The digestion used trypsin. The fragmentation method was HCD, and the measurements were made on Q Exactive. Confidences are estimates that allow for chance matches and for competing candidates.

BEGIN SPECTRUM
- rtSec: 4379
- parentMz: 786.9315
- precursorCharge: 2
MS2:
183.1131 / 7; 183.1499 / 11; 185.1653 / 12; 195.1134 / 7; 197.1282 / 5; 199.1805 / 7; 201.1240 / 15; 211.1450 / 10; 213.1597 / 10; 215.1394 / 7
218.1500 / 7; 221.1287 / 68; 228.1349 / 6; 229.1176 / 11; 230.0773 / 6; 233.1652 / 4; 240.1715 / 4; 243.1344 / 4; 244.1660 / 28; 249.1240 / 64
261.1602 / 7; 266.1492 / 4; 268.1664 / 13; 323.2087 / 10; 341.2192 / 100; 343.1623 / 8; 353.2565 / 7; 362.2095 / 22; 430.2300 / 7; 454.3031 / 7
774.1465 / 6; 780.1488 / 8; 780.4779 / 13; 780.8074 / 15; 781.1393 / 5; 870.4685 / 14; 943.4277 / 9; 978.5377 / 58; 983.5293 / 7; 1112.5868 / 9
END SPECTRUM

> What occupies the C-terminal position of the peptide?
It is lysine (K).

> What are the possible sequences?
TFLVEIGTEELPPK, probability 99%

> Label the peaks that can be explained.
mz,ion
244.1660,y2
341.2192,y3
454.3031,y4
1112.5868,y10
249.1240,b2
362.2095,b3
323.2087,y3-H2O
221.1287,a2
183.1499,internal LP-CO
185.1653,internal LV-CO
195.1134,internal PP
201.1240,internal VE-CO
211.1450,internal LP
213.1597,internal LV
215.1394,internal EI-CO
229.1176,internal VE
233.1652,internal FL-CO
243.1344,internal EI
261.1602,internal FL

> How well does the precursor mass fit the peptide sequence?
Taking 786.9296 as the calculated m/z, the error equals +2.4 ppm.

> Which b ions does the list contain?
b2 and b3.

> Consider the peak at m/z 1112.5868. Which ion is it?
Peak at m/z 1112.5868, assigned y10: the last 10 residues (EIGTEELPPK), charge 1+.